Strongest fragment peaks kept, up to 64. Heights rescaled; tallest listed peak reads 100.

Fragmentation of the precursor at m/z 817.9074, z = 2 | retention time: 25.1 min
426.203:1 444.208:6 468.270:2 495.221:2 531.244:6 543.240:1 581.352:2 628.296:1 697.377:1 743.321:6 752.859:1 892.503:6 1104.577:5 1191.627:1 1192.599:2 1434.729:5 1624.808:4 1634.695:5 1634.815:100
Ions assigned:
y4: 468.27
y5: 581.35
y8: 892.50
y10: 1104.58
y11: 1191.63
y13: 1434.73
b4: 444.21
b5: 531.24
b6: 628.30
b7: 743.32
b4-H2O: 426.20
parent: 1634.82
Assignment: AEDKSPDPVDIHVGR (99%)
Elemental formula: C69H111N21O25
Monoisotopic mass: 1633.8060 Da
Precursor error: -3.5 ppm
Matched intensity: 90%
Bonds covered: 7 of 14
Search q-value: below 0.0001
Protein match: HipB-family transcriptional regulator (CCNA_02755, A0A0H3CBD7)
Order not fixed by the main ion series: A1-E2, D3-K4, P8-D10, H12-R15

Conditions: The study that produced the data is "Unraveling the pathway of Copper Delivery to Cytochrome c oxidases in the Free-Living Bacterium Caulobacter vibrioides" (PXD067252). organism=Caulobacter vibrioides NA1000. Sample conditions: strain: NA1000; material: whole cells. The protease used was trypsin. Acquisition was done on timsTOF Pro.